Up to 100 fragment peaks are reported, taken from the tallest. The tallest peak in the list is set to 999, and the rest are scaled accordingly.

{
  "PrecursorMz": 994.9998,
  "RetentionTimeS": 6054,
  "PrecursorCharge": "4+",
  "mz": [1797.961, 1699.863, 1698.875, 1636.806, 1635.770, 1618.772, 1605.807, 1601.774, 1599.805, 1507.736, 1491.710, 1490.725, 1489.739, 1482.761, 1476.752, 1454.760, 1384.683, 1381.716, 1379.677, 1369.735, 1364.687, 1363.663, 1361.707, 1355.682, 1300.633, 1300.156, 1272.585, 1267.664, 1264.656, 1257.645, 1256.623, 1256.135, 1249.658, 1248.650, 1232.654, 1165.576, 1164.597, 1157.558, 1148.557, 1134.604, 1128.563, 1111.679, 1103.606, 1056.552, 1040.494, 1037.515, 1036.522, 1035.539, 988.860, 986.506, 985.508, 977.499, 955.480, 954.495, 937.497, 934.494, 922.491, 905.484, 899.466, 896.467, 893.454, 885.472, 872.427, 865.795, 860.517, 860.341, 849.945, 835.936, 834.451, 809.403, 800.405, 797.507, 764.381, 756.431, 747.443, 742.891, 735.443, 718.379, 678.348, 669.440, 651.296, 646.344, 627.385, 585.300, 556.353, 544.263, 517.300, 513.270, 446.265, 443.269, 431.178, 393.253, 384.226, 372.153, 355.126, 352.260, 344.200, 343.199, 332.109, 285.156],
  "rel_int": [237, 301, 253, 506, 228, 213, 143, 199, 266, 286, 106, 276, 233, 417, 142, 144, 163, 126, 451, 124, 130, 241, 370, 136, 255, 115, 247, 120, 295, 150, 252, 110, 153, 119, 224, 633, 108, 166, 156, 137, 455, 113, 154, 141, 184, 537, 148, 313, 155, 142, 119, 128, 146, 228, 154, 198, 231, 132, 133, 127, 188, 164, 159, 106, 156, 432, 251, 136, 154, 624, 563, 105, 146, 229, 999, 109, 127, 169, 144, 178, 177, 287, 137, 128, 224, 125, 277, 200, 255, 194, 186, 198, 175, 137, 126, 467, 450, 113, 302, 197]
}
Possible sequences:
1. MLVVLLQGTREEDDVVSEDLVQQDVQDLYEAGELK via the M+1 peak (good, 90%)
Formula: C171H279N43O63S; Theoretical neutral mass: 3974.9671 Da; Protein match: Annexin A6 (ANXA6, P08133); Organism: Homo sapiens; Precursor neutral mass: 3975.970 Da (M+1 peak); Stretches of unproven order: M1-V3, G8-R10, S17-V21, G32-K35
Assigned peaks: [(332.109, "internal SED"), (344.200, "b3"), (372.153, "internal QQD"), (431.178, "internal VSED"), (443.269, "b4"), (446.265, "y4"), (517.300, "y5"), (556.353, "b5"), (646.344, "y6"), (669.440, "b6"), (742.891, "b13^2"), (797.507, "b7"), (800.405, "b14^2"), (809.403, "y7"), (849.945, "b15^2"), (899.466, "b16^2"), (922.491, "y8"), (934.494, "b17-17^2"), (1037.515, "y9"), (1111.679, "b10"), (1148.557, "y10-17"), (1165.576, "y10"), (1264.656, "y11"), (1369.735, "b12"), (1379.677, "y12"), (1489.739, "y13-18"), (1490.725, "y13-17"), (1507.736, "y13"), (1599.805, "b14"), (1618.772, "y14-17"), (1635.770, "y14"), (1698.875, "b15"), (1797.961, "b16")]

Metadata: Species of origin: Homo sapiens. Experimental condition: material: lung tissue; clinical group: adjacent non-malignant lung tissue; method: nanoLC-MS/MS, Q Exactive Plus, data-dependent, label-free. Digestion protease: trypsin. Method used for fragmentation: HCD.